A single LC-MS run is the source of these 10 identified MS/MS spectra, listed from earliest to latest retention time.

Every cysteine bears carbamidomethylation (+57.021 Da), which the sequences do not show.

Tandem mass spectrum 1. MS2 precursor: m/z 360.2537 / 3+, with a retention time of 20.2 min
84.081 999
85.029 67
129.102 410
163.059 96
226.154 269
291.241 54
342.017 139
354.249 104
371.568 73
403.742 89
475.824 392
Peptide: KPKKPKKPK (90%)
Fragment assignments: 475.824 y8^2, 226.154 b2, 354.249 b3, 129.102 y1-H2O, 84.081 imm K-NH3

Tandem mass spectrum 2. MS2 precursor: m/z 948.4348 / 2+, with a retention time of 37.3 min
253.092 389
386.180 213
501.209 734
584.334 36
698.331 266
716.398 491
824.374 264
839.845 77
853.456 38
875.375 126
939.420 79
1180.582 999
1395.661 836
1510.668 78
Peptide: TFHDPSQDDAREAHAAK (90%)
Fragment assignments: 853.456 y8, 1395.661 y13, 698.331 y13^2, 1510.668 y14, 824.374 y15^2, 386.180 b3, 501.209 b4, 839.845 b15^2, 875.375 b16^2, 939.420 precursor-H2O^2, 253.092 int HD

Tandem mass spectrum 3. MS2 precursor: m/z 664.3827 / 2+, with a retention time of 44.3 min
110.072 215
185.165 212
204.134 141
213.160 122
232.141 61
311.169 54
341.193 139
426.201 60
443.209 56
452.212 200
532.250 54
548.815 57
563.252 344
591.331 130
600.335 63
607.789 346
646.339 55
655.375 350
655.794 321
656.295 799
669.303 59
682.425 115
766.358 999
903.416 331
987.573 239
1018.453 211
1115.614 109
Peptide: VLEALRPHAHGK (90%)
Fragment assignments: 204.134 y2, 341.193 y3, 646.339 y6, 1115.614 y10, 213.160 b2, 682.425 b6, 987.573 b9, 591.331 b11^2, 185.165 a2, 655.375 precursor-H2O^2, 110.072 imm H

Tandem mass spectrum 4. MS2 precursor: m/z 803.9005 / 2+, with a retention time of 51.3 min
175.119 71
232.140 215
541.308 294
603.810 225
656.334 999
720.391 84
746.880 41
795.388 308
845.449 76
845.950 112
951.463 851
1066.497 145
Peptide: GRLVDDHPEVQEGR (90%)
Fragment assignments: 175.119 y1, 232.140 y2, 951.463 y8, 1066.497 y9, 541.308 b5, 656.334 b6, 795.388 precursor-NH3^2

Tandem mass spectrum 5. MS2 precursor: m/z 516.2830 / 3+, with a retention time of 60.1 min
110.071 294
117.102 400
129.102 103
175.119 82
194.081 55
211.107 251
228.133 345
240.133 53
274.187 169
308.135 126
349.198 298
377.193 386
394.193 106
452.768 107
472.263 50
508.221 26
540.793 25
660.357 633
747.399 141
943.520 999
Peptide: VQPAAHPVGTSVEVR (90%)
Fragment assignments: 175.119 y1, 274.187 y2, 747.399 y7, 943.520 y9, 472.263 y9^2, 540.793 y10^2, 660.357 y13^2, 228.133 b2, 211.107 b2-NH3, 240.133 int PAA, 377.193 int PAAH, 110.071 imm H

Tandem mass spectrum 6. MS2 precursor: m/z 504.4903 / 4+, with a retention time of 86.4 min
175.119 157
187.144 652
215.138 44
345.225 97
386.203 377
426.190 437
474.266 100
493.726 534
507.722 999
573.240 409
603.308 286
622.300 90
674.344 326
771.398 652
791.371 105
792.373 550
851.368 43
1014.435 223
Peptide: HAARDDQGYMVPAEEVAR (99%)
Fragment assignments: 175.119 y1, 345.225 y3, 474.266 y4, 603.308 y5, 674.344 y6, 771.398 y7, 386.203 y7^2, 851.368 b8, 426.190 b8^2, 1014.435 b9, 507.722 b9^2, 573.240 b10^2

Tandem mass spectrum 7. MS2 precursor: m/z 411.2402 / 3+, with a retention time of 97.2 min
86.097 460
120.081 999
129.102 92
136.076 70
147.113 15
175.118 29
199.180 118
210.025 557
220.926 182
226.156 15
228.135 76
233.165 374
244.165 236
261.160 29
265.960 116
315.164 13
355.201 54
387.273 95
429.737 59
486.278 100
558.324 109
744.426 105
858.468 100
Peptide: FLLNSVGKEPK (99%)
Fragment assignments: 147.113 y1, 244.165 y2, 558.324 y5, 744.426 y7, 858.468 y8, 429.737 y8^2, 486.278 y9^2, 261.160 b2, 129.102 y1-H2O, 226.156 y2-H2O, 355.201 y3-H2O, 233.165 a2, 228.135 int LN, 315.164 int LNS, 86.097 imm L/I, 120.081 imm F

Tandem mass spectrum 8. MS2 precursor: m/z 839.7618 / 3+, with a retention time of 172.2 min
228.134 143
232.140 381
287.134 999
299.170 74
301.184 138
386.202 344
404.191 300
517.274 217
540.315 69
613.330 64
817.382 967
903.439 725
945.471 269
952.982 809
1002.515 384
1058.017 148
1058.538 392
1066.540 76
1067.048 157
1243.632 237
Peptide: TGQVQVVGYDNINAIKPMLEDGR (90%)
Fragment assignments: 232.140 y2, 817.382 y7, 945.471 y8, 1243.632 y11, 903.439 y16^2, 952.982 y17^2, 1002.515 y18^2, 1066.540 y19^2, 287.134 b3, 386.202 b4, 613.330 b6, 1058.017 y19-NH3^2, 228.134 int QV, 299.170 int INA, 1067.048 y19^2+i

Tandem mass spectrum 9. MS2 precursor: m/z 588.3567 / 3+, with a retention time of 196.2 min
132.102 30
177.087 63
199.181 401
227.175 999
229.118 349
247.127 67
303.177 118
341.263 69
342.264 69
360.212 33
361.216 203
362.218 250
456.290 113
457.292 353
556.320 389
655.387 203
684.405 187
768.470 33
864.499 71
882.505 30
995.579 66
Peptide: RLVSLDPTLLVGGLGPR (90%)
Fragment assignments: 556.320 y6, 655.387 y7, 768.470 y8, 456.290 b4, 684.405 b6, 882.505 b8, 995.579 b9, 864.499 b8-H2O, 341.263 a3

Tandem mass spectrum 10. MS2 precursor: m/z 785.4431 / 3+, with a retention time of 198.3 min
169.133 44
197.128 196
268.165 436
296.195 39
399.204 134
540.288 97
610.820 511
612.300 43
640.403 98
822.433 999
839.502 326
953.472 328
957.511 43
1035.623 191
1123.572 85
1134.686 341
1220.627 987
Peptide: AQKLGVEIPVVPGIMPITNYSK (90%)
Fragment assignments: 612.300 y5, 822.433 y7, 953.472 y8, 1123.572 y10, 1220.627 y11, 610.820 y11^2, 957.511 y18^2, 839.502 b8, 1035.623 b10, 1134.686 b11, 169.133 int PV-CO, 197.128 int PV, 268.165 int PGI, 296.195 int PVV, 399.204 int PGIM

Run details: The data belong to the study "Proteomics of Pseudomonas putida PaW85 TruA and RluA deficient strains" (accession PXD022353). The sample was sourced from Pseudomonas putida KT2440. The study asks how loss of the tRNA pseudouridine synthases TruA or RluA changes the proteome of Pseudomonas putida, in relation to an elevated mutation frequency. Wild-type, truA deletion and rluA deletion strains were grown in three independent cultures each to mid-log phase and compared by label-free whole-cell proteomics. Experimental condition: strain: PaW85 (KT2440 isogenic); material: whole cells; genotype: rluA deletion; medium: M9 glucose + casamino acids; time: mid-log phase. Proteolysis was carried out with trypsin. Measured on LTQ Orbitrap XL.